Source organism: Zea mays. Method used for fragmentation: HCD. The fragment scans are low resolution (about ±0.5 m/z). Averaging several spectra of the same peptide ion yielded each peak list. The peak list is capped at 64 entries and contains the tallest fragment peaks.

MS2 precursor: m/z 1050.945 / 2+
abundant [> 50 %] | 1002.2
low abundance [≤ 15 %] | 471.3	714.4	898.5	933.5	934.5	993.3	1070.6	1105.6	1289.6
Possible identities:
* RKADQDS(ph)DGDEVVATDSGR: 0.60
Ions assigned: 471.3 [b(4)] | 714.4 [b(6)] | 898.5 [b(8)-H3PO4] | 933.5 [y(9)] | 934.5 [y(9) M+1] | 1002.2 [precursor-H3PO4++] | 1070.6 [b(10)-H3PO4] | 1105.6 [y(11)] | 1289.6 [y(13)-H3PO4]